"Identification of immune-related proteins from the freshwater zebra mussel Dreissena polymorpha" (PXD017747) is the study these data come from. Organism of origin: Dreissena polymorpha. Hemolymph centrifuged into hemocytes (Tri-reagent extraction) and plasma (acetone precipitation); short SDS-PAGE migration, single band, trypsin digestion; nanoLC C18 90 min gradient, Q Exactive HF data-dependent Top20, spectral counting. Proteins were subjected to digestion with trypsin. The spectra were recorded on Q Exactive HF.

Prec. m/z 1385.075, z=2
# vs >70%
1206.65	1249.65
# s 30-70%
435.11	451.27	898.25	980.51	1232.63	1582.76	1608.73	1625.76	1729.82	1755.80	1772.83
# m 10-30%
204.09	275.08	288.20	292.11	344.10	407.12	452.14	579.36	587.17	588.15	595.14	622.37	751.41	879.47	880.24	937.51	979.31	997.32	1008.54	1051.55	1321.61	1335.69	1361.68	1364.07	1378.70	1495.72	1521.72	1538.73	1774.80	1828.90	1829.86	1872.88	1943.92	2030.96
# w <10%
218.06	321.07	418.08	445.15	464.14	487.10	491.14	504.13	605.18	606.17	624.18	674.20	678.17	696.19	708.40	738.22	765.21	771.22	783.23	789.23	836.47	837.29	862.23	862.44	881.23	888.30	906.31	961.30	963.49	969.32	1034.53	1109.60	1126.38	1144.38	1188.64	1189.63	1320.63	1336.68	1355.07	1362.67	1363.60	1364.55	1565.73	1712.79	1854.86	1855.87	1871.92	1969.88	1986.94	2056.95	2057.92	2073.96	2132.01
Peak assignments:
- 288.20: y2 +LR
- 451.27: y3 +Y
- 622.37: y4 +K[Carbamyl]
- 751.41: y5 +E
- 879.47: y6 +Q
- 980.51: y7 +T
- 1051.55: y8 +A
- 1249.65: y10 +PT
- 1378.70: y11 +E
- 1538.73: y12 +C[Carbamidomethyl]
- 1625.76: y13 +S
- 1772.83: y14 +F
- 1871.92: y15 +V
- 1986.94: y16 +D
- 2073.96: y17 +S
- 218.06: b2 +C[Carbamidomethyl]G
- 275.08: b3 +G
- 435.11: b4 +C[Carbamidomethyl]
- 595.14: b5 +C[Carbamidomethyl]
- 696.19: b6 +T
- 783.23: b7 +S
- 898.25: b8 +D
- 997.32: b9 +V
- 1144.38: b10 +F
- 862.44: y6-NH3
- 963.49: y7-NH3
- 1034.53: y8-NH3
- 1232.63: y10-NH3
- 1361.68: y11-NH3
- 1608.73: y13-NH3
- 1755.80: y14-NH3
- 1854.86: y15-NH3
- 2056.95: y17-NH3
- 678.17: b6-H2O
- 765.21: b7-H2O
- 880.24: b8-H2O
- 979.31: b9-H2O
- 1126.38: b10-H2O
- 407.12: a4
- 969.32: a9
- 321.07: int. C[Carbamidomethyl]C[Carbamidomethyl]
- 464.14: int. C[Carbamidomethyl]TSD
- 1855.87: y15-NH3 isotope
Candidate peptides: {"C[Carbamidomethyl]GGC[Carbamidomethyl]C[Carbamidomethyl]TSDVFSC[Carbamidomethyl]EPTATQEK[Carbamyl]YLR": 0.85, "another sequence or form": 0.15}
Molecular formula: C111H173N33O42S4; Matched intensity: 53%; Cleavages seen: 19 of 22; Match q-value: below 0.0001; Protein match: Platelet-derived growth factor (PDGF) family profile domain-containing protein (DPMN_116218, A0A9D4QTC7); Neutral mass: 2768.135 Da; Order not shown by the fragments: C1-G2, P14-T15, L22-R23